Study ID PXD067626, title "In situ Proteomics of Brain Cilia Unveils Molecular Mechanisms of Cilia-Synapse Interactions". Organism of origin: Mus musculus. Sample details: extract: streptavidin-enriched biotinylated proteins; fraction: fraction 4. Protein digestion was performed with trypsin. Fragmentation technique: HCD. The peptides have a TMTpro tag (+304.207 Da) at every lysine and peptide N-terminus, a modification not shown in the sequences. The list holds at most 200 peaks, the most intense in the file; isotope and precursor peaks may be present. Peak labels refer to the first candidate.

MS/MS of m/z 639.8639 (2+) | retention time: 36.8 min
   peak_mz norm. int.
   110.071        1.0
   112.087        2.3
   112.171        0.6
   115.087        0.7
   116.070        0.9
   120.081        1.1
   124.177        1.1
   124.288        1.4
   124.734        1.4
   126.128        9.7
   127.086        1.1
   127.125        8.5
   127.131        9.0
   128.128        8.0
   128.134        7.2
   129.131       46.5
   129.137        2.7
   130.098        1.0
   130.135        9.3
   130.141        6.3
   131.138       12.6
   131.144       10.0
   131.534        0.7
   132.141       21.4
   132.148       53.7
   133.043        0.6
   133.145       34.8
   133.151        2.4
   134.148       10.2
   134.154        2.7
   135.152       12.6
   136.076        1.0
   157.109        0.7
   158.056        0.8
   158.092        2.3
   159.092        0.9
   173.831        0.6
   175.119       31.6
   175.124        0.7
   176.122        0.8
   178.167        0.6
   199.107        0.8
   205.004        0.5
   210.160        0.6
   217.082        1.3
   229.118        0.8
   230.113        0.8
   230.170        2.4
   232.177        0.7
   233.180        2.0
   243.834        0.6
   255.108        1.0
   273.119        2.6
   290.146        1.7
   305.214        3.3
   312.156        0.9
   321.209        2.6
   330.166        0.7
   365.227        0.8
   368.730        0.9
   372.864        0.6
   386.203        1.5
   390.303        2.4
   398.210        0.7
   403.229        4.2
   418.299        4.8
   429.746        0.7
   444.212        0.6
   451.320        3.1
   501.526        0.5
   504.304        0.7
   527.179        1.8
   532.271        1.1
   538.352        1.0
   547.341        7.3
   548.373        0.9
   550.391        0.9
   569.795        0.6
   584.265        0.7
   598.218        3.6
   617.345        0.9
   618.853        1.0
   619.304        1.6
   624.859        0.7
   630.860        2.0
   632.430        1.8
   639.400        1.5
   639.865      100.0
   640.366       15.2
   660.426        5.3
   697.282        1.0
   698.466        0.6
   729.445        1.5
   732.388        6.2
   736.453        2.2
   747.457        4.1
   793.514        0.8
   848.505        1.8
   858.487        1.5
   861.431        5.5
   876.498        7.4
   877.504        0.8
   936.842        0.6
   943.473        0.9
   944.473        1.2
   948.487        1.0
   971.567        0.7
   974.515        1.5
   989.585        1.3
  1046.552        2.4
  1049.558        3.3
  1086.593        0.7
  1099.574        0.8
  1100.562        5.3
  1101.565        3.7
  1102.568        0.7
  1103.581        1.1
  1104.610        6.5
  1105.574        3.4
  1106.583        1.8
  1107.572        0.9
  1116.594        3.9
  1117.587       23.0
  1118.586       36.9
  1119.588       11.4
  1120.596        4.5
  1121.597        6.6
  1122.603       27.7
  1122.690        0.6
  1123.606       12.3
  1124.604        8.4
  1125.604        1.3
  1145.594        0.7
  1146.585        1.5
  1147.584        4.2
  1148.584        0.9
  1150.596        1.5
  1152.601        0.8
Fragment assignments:
175.119	y1 +R
290.146	y2 +N(+0.98)
403.229	y3 +L
532.271	y4 +E
619.304	y5 +S
732.388	y6 +I
861.431	y7 +E
418.299	b1 +I
547.341	b2 +E
660.426	b3 +I
747.457	b4 +S
876.498	b5 +E
989.585	b6 +L
1104.610	b7 +N(+0.98)
157.109	y1-H2O
158.092	y1-NH3
273.119	y2-NH3
386.203	y3-NH3
729.445	b4-H2O
858.487	b5-H2O
971.567	b6-H2O
1086.593	b7-H2O
390.303	a1
632.430	a3
848.505	a5
630.860	p-H2O 2+
639.865	p 2+
312.156	int. EIS-H2O
330.166	int. EIS
112.087	imm. R-NH3
305.214	whole tag
126.128	reporter
127.125	reporter
127.131	reporter
128.128	reporter
128.134	reporter
129.131	reporter
129.137	reporter
130.135	reporter
130.141	reporter
131.138	reporter
131.144	reporter
132.141	reporter
132.148	reporter
133.145	reporter
133.151	reporter
134.148	reporter
134.154	reporter
135.152	reporter
176.122	y1 isotope
640.366	p 2+ isotope
877.504	b5 isotope
Sequence: IEISELN(+0.98)R - confident, 99%
Formula: C49[13C]7H96N12[15N]2O19
Theoretical neutral mass: 1277.7152 Da
Precursor mass error: -1.5 ppm
Matched intensity: 68%
Bond coverage: 7 of 7
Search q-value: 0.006